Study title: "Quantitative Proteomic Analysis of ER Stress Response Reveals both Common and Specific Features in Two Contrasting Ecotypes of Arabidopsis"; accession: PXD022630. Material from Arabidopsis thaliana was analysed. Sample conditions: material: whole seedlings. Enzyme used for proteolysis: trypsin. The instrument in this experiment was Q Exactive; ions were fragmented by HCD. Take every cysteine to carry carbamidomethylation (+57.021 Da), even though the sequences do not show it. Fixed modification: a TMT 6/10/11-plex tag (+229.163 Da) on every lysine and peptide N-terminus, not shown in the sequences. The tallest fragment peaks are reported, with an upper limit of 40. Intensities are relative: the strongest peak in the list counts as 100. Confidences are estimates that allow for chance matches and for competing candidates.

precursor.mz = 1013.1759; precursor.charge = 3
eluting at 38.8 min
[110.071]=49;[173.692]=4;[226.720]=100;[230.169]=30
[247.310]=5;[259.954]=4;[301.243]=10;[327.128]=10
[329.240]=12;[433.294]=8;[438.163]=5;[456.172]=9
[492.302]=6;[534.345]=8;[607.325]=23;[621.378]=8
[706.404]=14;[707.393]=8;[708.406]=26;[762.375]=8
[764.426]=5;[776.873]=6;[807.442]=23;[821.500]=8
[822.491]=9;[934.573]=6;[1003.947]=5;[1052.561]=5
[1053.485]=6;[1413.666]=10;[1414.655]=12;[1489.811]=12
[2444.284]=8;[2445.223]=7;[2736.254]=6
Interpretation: VYDVTPFMDDHPGGDEVLLSSTGK, 0.90
Modifications: only the fixed ones | Explained intensity: 53% | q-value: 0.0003 | From protein: Cytochrome b5 isoform E (CYTB5-E, Q42342) | Position in protein: 30-53
Marked peaks: 433.294 is y2; 534.345 is y3; 621.378 is y4; 708.406 is y5; 821.500 is y6; 934.573 is y7; 329.240 is b1; 492.302 is b2; 607.325 is b3; 706.404 is b4; 807.442 is b5; 301.243 is a1; 327.128 is PGGD internal; 456.172 is PGGDE internal; 110.071 is H immonium; 230.169 is whole tag